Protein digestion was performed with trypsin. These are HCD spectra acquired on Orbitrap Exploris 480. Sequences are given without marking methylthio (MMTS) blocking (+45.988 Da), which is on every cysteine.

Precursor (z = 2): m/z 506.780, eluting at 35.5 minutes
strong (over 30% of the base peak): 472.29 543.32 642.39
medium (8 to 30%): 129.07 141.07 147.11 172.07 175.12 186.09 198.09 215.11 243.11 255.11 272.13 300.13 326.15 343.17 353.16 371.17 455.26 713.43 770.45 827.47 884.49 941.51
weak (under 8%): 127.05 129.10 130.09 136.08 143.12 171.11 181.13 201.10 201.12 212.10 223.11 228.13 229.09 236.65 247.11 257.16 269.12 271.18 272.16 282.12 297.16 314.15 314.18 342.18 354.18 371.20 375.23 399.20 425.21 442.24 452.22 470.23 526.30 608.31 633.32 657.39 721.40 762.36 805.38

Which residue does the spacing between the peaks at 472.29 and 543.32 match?
The spacing of 71.03 matches alanine (A), whose residue mass is 71.04.

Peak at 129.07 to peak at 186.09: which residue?
The difference is 57.02, which corresponds to glycine (G), residue mass 57.02.

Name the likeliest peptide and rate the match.
AGGGGAVAPSIR (99%)

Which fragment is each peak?
175.12 -> y1; 375.23 -> y3; 472.29 -> y4; 543.32 -> y5; 642.39 -> y6; 713.43 -> y7; 770.45 -> y8; 827.47 -> y9; 884.49 -> y10; 941.51 -> y11; 129.07 -> b2; 186.09 -> b3; 243.11 -> b4; 300.13 -> b5; 371.17 -> b6; 470.23 -> b7; 271.18 -> y2-NH3; 455.26 -> y4-NH3; 526.30 -> y5-NH3; 282.12 -> b5-H2O; 353.16 -> b6-H2O; 452.22 -> b7-H2O; 215.11 -> a4; 272.13 -> a5; 343.17 -> a6; 442.24 -> a7; 143.12 -> int. AV-CO; 171.11 -> int. AV; 172.07 -> int. GGG; 201.12 -> int. SI; 228.13 -> int. GAV; 229.09 -> int. GGGG

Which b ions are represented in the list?
b2, b3, b4, b5, b6 and b7.

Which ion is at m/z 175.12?
Peak m/z 175.12 -> y1: the last residue (R), charge 1+.

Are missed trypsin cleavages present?
No, none.

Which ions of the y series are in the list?
y1, y3, y4, y5, y6, y7, y8, y9, y10 and y11.